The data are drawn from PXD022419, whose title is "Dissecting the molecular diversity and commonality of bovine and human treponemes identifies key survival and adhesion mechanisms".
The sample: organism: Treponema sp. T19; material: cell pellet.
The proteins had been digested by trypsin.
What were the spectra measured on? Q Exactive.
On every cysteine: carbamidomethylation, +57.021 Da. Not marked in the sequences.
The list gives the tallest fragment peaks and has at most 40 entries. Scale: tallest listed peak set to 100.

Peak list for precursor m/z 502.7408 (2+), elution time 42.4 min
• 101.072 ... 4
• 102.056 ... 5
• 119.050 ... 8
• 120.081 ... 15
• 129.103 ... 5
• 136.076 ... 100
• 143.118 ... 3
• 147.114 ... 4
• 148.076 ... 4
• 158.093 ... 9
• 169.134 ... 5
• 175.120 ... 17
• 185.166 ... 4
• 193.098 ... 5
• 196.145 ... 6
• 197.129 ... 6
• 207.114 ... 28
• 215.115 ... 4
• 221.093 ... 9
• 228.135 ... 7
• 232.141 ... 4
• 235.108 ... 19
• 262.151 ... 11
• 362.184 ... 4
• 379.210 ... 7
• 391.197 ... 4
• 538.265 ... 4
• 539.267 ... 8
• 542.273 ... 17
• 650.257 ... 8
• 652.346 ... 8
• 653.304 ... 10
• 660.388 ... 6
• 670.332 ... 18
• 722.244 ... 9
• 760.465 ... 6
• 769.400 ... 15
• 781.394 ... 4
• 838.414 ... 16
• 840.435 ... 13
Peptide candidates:
* M[Oxidation]LSFEAYK 60%
Fragment ions: E immonium = 102.056, F immonium = 120.081, y1-H2O = 129.103, Y immonium = 136.076, y1 = 147.114, b2-CH4SO = 197.129
Probable co-eluting peptide: YAVQYFGR (2+), giving y1 = 175.120, y2 = 232.141, b2 = 235.108, y3 = 379.210, y4 = 542.273, y5 = 670.332, y6 = 769.400, y7 = 840.435